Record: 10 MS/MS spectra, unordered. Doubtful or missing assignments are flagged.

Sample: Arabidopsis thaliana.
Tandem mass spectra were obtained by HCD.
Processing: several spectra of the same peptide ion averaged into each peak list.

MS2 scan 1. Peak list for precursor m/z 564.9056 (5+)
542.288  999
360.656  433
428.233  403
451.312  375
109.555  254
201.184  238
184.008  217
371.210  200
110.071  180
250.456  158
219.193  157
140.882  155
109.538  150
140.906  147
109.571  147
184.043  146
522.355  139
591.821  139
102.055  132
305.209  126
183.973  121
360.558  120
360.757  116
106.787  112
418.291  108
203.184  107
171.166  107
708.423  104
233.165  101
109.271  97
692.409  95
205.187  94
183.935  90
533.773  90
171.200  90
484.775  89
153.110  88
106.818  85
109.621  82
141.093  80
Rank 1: [+304.2054]-LGEHNIDVLEGNEQFIN[+0.9840]AAK[+304.2054]
Posterior probability: 0.35
Not ruled out: [+304.2054]-LGEHNIDVLEGN[+0.9840]EQFINAAK[+304.2054] (0.30); [+304.2054]-LGEHNIDVLEGNEQ[+0.9840]FINAAK[+304.2054] (0.25)
The site of the modification is ambiguous.
Labelled peaks for the leading candidate: 102.055 (immonium E); 110.071 (immonium H); 305.209 (intact tag); 371.210 (b4^2+); 418.291 (b1); 428.233 (b5^2+); 451.312 (y1); 484.775 (b6^2+); 522.355 (y2); 533.773 (b7-NH3^2+); 542.288 (b7^2+); 591.821 (b8^2+); 708.423 (y4)

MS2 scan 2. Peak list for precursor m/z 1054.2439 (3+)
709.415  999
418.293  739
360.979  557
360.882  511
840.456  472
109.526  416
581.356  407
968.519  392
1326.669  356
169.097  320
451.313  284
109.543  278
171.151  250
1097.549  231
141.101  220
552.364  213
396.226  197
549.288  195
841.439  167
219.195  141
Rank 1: [+304.2054]-LYQMQETGALLFPAINVNDSVTK[+304.2054]
Posterior probability: 0.90
Monoisotopic mass: 3159.7099 Da
Cleavages seen: 9 of 22
Source protein: Adenosylhomocysteinase 2 (SAHH2, Q9LK36)
Protein positions: 213-235
Order taken from the database: T7-A9, L10-V21
Labelled peaks: 141.101 (int PA-CO); 169.097 (int PA); 396.226 (int PAIN); 418.293 (b1); 451.313 (y1); 552.364 (y2); 581.356 (b2); 709.415 (b3); 840.456 (b4); 968.519 (b5); 1097.549 (b6); 1326.669 (b9)

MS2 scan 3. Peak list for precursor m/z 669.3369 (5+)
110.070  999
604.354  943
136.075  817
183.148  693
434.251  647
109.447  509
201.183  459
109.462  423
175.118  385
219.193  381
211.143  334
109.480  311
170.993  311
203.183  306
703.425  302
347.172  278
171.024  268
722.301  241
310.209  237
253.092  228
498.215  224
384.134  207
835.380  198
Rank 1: [+304.2054]-ELGVPIVMHDYLTGGFTANTSLSHYC[+57.0215]R
Posterior probability: 0.90
Monoisotopic mass: 3341.6480 Da
Cleavages seen: 7 of 26
Source protein: Ribulose bisphosphate carboxylase large chain (rbcL, O03042)
Protein positions: 259-285
Order taken from the database: L2-G3, P5-S21, S23-H24, Y25-C26
Labelled peaks: 110.070 (immonium H); 136.075 (immonium Y); 175.118 (y1); 183.148 (int PI-CO); 211.143 (int PI); 253.092 (int HD); 310.209 (int VPI); 384.134 (int MHD); 434.251 (b1); 498.215 (y3); 604.354 (b3); 703.425 (b4); 722.301 (y5); 835.380 (y6)

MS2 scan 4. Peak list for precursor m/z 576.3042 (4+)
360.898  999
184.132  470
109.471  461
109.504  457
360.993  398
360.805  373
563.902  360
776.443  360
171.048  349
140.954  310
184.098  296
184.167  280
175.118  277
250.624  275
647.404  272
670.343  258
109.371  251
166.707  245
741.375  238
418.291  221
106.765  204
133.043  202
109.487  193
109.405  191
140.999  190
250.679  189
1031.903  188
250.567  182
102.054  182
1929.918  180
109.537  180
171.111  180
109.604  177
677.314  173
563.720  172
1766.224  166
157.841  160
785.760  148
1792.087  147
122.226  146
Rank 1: [+304.2054]-ISAAEIAAIC[+57.0215]QEAGMHAVR
Posterior probability: 0.90
Monoisotopic mass: 2301.1876 Da
Cleavages seen: 6 of 18
Source protein: 26S proteasome regulatory subunit 6B homolog (RPT3, Q9SEI4)
Protein positions: 360-378
Order taken from the database: S2-A4, I6-E12, G14-V18
Labelled peaks: 102.054 (immonium E); 133.043 (immonium C(cam)); 175.118 (y1); 418.291 (b1); 647.404 (b4); 670.343 (y6); 741.375 (y7); 776.443 (b5)

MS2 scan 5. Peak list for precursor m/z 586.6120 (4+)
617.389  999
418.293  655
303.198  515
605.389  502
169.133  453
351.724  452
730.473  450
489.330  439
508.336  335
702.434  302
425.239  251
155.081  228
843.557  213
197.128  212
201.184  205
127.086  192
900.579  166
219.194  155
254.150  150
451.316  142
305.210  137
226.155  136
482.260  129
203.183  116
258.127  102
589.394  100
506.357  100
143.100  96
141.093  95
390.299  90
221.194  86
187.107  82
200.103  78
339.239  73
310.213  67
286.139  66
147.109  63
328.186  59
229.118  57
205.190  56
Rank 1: [+304.2054]-IAQIIGPVLDVAFPPGK[+304.2054]
Posterior probability: 0.99
Monoisotopic mass: 2342.4187 Da
Cleavages seen: 10 of 16
Source protein: ATP synthase subunit beta, chloroplastic (atpB, P19366)
Protein positions: 23-39
Order taken from the database: P7-F13
Labelled peaks: 127.086 (int GP-CO); 155.081 (int GP); 169.133 (int PV-CO); 197.128 (int PV); 200.103 (int AQ); 229.118 (int LD); 254.150 (int GPV); 286.139 (int DVA); 303.198 (y3^2+); 305.210 (intact tag); 310.213 (int PVL); 328.186 (int VLD); 351.724 (y4^2+); 390.299 (a1); 418.293 (b1); 425.239 (int PVLD); 451.316 (y1); 489.330 (b2); 508.336 (y2); 589.394 (a3); 605.389 (y3); 617.389 (b3); 702.434 (y4); 730.473 (b4); 843.557 (b5); 900.579 (b6)

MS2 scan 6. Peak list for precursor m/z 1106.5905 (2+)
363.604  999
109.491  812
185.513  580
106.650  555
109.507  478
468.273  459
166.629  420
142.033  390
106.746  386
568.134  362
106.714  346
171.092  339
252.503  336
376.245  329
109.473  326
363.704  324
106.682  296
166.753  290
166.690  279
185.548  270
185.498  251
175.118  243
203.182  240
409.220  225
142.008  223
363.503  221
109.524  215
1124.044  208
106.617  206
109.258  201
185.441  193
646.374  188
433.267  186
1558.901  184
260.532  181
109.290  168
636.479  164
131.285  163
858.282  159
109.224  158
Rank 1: [+304.2054]-AGVNVSVVYGVMPPEAYR
Posterior probability: 0.90
Monoisotopic mass: 2211.1665 Da
Cleavages seen: 5 of 17
Source protein: Coproporphyrinogen-III oxidase 1, chloroplastic (CPX1, Q9LR75)
Protein positions: 135-152
Order taken from the database: V3-N4, V5-E15, A16-Y17
Labelled peaks: 175.118 (y1); 376.245 (b1); 409.220 (y3); 433.267 (b2); 646.374 (b4)

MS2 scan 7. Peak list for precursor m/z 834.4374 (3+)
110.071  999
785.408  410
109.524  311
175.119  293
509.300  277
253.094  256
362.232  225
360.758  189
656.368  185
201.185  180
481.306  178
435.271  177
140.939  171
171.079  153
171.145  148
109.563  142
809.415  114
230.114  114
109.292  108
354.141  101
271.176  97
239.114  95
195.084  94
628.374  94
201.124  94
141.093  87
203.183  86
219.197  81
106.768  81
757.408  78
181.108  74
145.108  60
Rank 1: [+304.2054]-GFFEVTHDITQLTSADFLR
Posterior probability: 0.90
Monoisotopic mass: 2500.2905 Da
Cleavages seen: 7 of 18
Source protein: Catalase-1 (CAT1, Q96528)
Protein positions: 73-91
Order taken from the database: V5-L12, T13-D16, F17-L18
Labelled peaks: 110.071 (immonium H); 175.119 (y1); 201.124 (int VT); 230.114 (int TQ); 239.114 (int TH); 253.094 (int HD); 271.176 (y2-NH3); 354.141 (int THD); 362.232 (b1); 435.271 (y3); 481.306 (a2); 509.300 (b2); 628.374 (a3); 656.368 (b3); 757.408 (a4); 785.408 (b4); 809.415 (y7)

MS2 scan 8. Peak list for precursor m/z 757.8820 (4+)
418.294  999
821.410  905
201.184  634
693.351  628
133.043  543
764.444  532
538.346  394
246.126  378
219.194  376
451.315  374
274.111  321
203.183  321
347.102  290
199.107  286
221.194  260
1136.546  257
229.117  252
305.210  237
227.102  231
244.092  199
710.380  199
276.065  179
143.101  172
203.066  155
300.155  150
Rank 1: [+304.2054]-LC[+57.0215]DQISDAILDAC[+57.0215]LEQDPESK[+304.2054]
Posterior probability: 0.90
Monoisotopic mass: 3027.4990 Da
Cleavages seen: 7 of 20
Order taken from the database: C2-D3, I5-D7, A8-D17, P18-E19
Labelled peaks: 133.043 (immonium C(cam)); 199.107 (int PE-CO); 203.066 (int SD); 227.102 (int PE); 229.117 (int LD); 244.092 (int DQ); 276.065 (int C[+57.0215]D); 300.155 (int DAI); 305.210 (intact tag); 347.102 (int DAC[+57.0215]); 418.294 (b1); 451.315 (y1); 538.346 (y2); 693.351 (b3); 764.444 (y4); 821.410 (b4); 1136.546 (b7)

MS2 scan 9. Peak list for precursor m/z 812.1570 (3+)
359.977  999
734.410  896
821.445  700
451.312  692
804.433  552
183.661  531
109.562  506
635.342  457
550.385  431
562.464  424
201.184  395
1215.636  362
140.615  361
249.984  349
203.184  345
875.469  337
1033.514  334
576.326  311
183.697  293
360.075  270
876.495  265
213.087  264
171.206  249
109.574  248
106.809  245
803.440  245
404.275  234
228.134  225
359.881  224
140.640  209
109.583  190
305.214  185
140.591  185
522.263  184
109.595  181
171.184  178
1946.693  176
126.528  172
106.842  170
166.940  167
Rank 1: [+304.2054]-GC[+57.0215]IVSPDLSVLNLVIVK[+304.2054]
Posterior probability: 0.90
Monoisotopic mass: 2433.4490 Da
Cleavages seen: 7 of 16
Order taken from the database: G1-C2, P6-D7, L8-I15
Labelled peaks: 305.214 (intact tag); 451.312 (y1); 522.263 (b2); 550.385 (y2); 635.342 (b3); 734.410 (b4); 803.440 (b5-H2O); 821.445 (b5); 1033.514 (b7); 1215.636 (b9-H2O)

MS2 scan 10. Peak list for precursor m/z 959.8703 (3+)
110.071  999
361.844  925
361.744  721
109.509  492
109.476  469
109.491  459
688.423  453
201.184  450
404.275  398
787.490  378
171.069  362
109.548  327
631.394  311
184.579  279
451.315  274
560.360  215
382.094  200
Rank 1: [+304.2054]-VGVAGVMSHISTGGGASLELLEGK[+304.2054]
Posterior probability: 0.90
Monoisotopic mass: 2876.5891 Da
Cleavages seen: 6 of 23
Order taken from the database: G2-V3, M7-G23
Labelled peaks: 110.071 (immonium H); 404.275 (b1); 451.315 (y1); 560.360 (b3); 631.394 (b4); 688.423 (b5); 787.490 (b6)